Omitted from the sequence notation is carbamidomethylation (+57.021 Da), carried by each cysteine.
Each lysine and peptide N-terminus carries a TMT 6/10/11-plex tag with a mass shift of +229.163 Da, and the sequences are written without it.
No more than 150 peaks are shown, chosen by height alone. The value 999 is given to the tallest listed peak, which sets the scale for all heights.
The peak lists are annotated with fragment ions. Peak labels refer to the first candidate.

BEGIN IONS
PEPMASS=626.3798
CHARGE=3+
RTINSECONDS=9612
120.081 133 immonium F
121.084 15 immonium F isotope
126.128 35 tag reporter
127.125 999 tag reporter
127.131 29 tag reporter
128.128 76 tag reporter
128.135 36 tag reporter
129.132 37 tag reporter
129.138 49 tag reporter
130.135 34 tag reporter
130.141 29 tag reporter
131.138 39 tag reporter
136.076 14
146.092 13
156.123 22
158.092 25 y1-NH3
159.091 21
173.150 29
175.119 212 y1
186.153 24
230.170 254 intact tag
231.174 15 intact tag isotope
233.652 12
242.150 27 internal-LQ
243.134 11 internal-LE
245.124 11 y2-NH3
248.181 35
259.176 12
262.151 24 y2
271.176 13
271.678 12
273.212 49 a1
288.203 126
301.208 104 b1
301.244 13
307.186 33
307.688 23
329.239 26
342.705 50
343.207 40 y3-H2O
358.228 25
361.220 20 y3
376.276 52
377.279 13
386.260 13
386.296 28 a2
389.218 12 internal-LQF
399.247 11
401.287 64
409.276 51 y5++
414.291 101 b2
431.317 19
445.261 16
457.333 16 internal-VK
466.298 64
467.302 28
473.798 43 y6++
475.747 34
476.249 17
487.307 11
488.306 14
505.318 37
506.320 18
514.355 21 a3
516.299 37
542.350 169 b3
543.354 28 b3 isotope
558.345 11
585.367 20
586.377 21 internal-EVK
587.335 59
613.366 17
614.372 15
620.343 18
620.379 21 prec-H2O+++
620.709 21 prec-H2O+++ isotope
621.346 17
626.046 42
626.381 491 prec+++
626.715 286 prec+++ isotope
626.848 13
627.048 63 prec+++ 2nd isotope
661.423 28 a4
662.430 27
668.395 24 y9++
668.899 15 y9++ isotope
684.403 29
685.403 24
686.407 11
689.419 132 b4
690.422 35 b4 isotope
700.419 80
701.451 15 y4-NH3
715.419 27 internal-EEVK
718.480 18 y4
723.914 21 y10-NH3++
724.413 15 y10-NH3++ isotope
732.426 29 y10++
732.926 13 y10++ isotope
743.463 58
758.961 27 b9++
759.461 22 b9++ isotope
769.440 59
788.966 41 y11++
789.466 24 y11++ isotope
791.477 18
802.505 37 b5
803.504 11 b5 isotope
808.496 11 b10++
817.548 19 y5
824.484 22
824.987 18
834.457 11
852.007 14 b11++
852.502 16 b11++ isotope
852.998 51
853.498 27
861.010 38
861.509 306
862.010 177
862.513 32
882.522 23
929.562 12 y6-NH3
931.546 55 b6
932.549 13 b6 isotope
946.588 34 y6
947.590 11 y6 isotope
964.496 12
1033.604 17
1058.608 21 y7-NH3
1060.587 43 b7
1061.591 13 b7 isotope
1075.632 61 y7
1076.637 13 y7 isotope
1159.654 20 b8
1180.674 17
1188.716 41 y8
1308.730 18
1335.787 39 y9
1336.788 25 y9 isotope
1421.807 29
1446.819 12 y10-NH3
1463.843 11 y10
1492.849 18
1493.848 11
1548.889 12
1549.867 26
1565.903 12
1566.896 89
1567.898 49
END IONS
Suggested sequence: ALQFLEEVKVSR
Probability: 0.99
Formula: C80[13C]8H147N19[15N]2O23; Precursor error: -0.6 ppm; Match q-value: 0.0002; Protein: T-complex protein 1 subunit zeta (CCT6A, P40227); Stretches of unproven order: none
Probably mixed in: VHFALLGTWDEK, charge 3, m/z 625.36; its peaks: 376.276 is y1, 466.298 is b2, 505.318 is y2, 613.366 is b3, 620.343 is y3, 684.403 is b4, 964.496 is y6

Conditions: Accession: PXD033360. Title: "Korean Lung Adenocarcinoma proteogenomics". Origin (species): Homo sapiens. Conditions of this sample: material: lung tissue; clinical group: never-smoker lung adenocarcinoma without EGFR or ALK alteration; extract: tryptic peptides, high-pH reversed-phase fraction, global proteome; fraction: 21. The digesting enzyme was trypsin. Instrument used: Q Exactive. Fragmentation used: HCD.